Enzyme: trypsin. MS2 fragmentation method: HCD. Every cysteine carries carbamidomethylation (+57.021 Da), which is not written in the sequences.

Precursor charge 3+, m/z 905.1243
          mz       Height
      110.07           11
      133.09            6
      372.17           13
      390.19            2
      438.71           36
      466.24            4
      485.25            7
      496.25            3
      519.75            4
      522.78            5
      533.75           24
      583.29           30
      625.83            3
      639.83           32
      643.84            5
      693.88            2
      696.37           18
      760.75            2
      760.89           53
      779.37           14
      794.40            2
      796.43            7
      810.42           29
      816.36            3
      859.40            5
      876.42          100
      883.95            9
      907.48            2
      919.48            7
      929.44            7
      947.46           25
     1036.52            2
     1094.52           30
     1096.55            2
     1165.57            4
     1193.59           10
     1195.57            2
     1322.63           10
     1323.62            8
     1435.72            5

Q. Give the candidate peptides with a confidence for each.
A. YAHLSDELHVLIEVFAPPGEAYSR
Match probability: 0.99
Other possibilities: none in contention

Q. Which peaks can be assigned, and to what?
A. 110.07 [Imm-H], 372.17 [b3], 390.19 [y7++], 438.71 [y8++], 485.25 [b4], 496.25 [y4], 533.75 [b9++], 583.29 [b10++], 639.83 [b11++], 696.37 [b12++], 760.89 [b13++], 779.37 [y7], 810.42 [b14++], 816.36 [b7], 859.40 [y8-NH3], 876.42 [y8], 919.48 [b16++], 929.44 [b8], 947.46 [y9], 1094.52 [y10], 1165.57 [b10], 1193.59 [y11], 1322.63 [y12], 1435.72 [y13]